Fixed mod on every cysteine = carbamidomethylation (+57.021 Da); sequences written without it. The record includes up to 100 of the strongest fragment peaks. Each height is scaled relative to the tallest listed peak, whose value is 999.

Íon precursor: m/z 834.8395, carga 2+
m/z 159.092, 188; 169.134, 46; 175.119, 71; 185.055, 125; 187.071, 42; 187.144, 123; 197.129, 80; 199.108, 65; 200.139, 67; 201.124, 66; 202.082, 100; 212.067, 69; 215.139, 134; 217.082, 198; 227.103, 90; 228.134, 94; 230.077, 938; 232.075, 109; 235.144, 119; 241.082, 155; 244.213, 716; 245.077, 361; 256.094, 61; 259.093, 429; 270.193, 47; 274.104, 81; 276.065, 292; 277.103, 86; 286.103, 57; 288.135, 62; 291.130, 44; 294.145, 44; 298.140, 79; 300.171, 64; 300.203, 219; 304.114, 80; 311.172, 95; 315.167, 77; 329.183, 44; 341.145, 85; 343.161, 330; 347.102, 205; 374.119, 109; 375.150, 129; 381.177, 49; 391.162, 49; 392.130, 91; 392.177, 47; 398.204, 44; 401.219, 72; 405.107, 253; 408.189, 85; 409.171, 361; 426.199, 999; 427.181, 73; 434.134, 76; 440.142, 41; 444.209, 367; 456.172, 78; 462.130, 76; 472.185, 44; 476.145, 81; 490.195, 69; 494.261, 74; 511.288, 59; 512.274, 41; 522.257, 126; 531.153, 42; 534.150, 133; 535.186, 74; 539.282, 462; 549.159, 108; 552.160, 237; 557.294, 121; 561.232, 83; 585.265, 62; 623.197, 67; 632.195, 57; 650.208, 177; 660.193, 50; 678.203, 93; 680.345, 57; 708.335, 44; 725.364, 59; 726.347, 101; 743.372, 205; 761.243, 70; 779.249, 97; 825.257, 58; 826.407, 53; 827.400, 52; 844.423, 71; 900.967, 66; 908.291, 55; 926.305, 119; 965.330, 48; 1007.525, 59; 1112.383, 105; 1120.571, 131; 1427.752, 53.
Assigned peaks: {"277.103": "y2", "392.130": "y3", "552.160": "y4", "623.197": "y5", "825.257": "y7", "926.305": "y8", "1112.383": "y9", "230.077": "b2", "343.161": "b3", "444.209": "b4", "557.294": "b5", "743.372": "b6", "844.423": "b7", "259.093": "y2-H2O", "374.119": "y3-H2O", "534.150": "y4-H2O", "908.291": "y8-H2O", "212.067": "b2-H2O", "426.199": "b4-H2O", "427.181": "b4-NH3", "539.282": "b5-H2O", "725.364": "b6-H2O", "726.347": "b6-NH3", "826.407": "b7-H2O", "827.400": "b7-NH3", "202.082": "a2", "315.167": "a3", "187.071": "DA internal", "187.144": "LT-CO internal", "197.129": "LT-H2O internal", "200.139": "NL-CO internal", "215.139": "LT internal", "217.082": "DE-CO internal", "228.134": "NL internal", "232.075": "AC internal", "245.077": "DE internal", "256.094": "SDA-H2O internal", "274.104": "SDA internal", "276.065": "CD internal", "286.103": "TSD-H2O internal", "288.135": "WT internal", "300.171": "LW internal", "304.114": "TSD internal", "311.172": "NLT-H2O internal", "329.183": "NLT internal", "347.102": "DAC internal", "375.150": "TSDA internal", "401.219": "TLW internal", "405.107": "CDE internal", "434.134": "SDAC internal", "462.130": "DACD internal", "476.145": "ACDE internal", "490.195": "WTSD internal", "159.092": "Imm-W"}
Suggested sequence: DNLTLWTSDACDEE - firm, 99%
Modified residues: only the fixed ones; Error: +1.4 ppm; Cleavages seen: 10 of 13; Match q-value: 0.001; Protein match: 14-3-3 protein 1 (EHI_025360, P42648); Species: Entamoeba histolytica; Order not fixed by the main ion series: D1-N2, S8-D9

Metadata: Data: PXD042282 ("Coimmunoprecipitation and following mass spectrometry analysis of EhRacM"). Sampled organism(s): Entamoeba histolytica HM-1:IMSS. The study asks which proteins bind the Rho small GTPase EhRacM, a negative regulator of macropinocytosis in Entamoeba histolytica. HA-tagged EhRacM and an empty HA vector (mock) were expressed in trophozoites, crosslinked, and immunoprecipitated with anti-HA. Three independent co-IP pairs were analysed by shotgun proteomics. Experimental condition: strain: HM-1:IMSS; material: trophozoites; genotype: empty vector (pEhEx-HA mock); treatment: DSP crosslinking; medium: BIS medium; extract: anti-HA co-immunoprecipitation eluate. Protein cleavage by trypsin. Source instrument: Orbitrap Fusion Lumos.